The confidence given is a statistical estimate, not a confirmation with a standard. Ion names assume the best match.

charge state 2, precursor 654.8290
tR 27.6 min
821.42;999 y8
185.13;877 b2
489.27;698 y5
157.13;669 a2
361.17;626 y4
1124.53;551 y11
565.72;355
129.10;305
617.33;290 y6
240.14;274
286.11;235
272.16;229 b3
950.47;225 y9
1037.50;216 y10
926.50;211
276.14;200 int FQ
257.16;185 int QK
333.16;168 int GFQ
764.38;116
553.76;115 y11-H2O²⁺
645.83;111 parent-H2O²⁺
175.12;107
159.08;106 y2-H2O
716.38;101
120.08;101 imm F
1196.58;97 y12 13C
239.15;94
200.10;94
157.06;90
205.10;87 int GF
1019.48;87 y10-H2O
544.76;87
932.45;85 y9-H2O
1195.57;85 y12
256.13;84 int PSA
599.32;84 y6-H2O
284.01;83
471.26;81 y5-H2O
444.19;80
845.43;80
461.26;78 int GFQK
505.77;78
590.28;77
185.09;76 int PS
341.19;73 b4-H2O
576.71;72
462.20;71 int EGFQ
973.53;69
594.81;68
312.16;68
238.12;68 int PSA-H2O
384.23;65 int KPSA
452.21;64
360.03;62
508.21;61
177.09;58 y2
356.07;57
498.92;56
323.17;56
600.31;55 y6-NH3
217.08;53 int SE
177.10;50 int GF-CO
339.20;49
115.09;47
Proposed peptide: LASSEGFQKPSAS
Confidence: firm
Other contenders: none
Calculated mass: 1307.6357 Da
Explained intensity: 71%
Organism: Homo sapiens
Neutral mass: 1307.643 Da
Order not fixed by the main ion series: G6-F7, P10-S11, A12-S13

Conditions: Organism(s): Homo sapiens. The spectra were recorded with HCD fragmentation.